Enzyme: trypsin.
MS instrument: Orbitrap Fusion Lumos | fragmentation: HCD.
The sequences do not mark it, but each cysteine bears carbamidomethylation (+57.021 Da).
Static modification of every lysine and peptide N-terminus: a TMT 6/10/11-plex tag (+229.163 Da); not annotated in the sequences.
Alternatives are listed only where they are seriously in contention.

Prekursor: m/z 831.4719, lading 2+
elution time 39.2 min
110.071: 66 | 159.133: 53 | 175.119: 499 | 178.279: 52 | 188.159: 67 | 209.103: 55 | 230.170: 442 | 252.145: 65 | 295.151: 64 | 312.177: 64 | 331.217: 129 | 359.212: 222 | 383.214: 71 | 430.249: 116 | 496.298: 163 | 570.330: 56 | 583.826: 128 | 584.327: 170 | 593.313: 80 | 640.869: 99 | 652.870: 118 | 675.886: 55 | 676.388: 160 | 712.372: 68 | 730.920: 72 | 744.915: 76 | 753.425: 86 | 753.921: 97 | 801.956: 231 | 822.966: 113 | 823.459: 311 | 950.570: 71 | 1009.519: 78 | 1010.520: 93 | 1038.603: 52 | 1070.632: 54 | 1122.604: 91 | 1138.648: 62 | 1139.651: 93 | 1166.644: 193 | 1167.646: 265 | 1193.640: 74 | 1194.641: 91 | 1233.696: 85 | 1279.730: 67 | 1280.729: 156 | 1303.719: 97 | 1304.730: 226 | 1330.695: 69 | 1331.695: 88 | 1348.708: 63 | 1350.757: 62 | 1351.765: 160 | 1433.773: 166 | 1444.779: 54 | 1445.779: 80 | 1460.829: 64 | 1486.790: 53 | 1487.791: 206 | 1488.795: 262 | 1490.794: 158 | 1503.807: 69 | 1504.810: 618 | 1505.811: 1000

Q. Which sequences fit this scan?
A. EAYKSEIAHR
Match probability: 0.99

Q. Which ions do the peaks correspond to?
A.
y1 175.119
y2 312.177
y3 383.214
y4 496.298
y6 712.372
y9 1303.719
b1 359.212
b2 430.249
b3 593.313
b4 950.570
b6 1166.644
b6 2+ 583.826
b7 1279.730
b8 1350.757
b8 2+ 675.886
y2-NH3 295.151
a1 331.217
a6 1138.648
H immonium 110.071
tag ion 230.170
b6 2+ iso1 584.327
b6 iso1 1167.646

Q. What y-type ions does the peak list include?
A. y1, y2, y3, y4, y6 and y9.

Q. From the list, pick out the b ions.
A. b1, b2, b3, b4, b6, b7 and b8.